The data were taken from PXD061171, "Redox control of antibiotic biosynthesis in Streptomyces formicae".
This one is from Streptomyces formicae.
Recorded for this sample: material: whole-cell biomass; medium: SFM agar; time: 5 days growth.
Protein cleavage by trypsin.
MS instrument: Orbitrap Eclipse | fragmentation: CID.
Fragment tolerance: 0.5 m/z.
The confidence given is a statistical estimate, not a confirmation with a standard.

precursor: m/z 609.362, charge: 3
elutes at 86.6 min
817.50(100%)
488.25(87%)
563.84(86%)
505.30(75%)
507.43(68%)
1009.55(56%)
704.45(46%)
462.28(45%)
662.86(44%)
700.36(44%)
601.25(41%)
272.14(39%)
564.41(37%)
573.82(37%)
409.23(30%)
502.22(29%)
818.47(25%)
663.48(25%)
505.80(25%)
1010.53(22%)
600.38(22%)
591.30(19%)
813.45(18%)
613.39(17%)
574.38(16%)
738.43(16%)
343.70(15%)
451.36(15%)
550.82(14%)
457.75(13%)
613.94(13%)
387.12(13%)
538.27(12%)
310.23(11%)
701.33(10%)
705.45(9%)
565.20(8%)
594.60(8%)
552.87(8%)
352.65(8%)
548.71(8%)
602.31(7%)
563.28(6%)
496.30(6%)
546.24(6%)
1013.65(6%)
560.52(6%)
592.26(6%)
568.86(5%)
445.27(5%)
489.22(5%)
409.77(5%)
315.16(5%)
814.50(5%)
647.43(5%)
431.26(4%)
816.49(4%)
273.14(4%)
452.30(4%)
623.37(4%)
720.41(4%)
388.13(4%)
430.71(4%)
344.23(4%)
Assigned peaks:
272.14 y2
387.12 y3
502.22 y4
601.25 y5
700.36 y6
813.45 y7
1009.55 y9
505.30 y9²⁺
546.24 b3
647.43 b4
704.45 b5
817.50 b6
457.75 b7²⁺
1013.65 b8
507.43 b8²⁺
563.84 b9²⁺
613.39 b10²⁺
662.86 b11²⁺
720.41 b12²⁺
496.30 y9-H2O²⁺
552.87 y10-H2O²⁺
388.13 y3 M+1
602.31 y5 M+1
701.33 y6 M+1
705.45 b5 M+1
814.50 y7 M+1
818.47 b6 M+1
1010.53 y9 M+1
Potential peptides:
#1 (+304.21)-AAVTGLPVLVVDDPR (high)
Modified residues: a TMTpro tag on the N-terminus
Chemical formula: C76[13C]7H141N19[15N]2O24
Bond coverage: 11 of 14
Protein match: UDP-N-acetylmuramoyl-L-alanyl-D-glutamate--2,6-diaminopimelate ligase (murE, A0A291Q6H7)
Taxon: Streptomyces formicae
Neutral mass: 1825.064 Da
Stretches of unproven order: A1-V3, P14-R15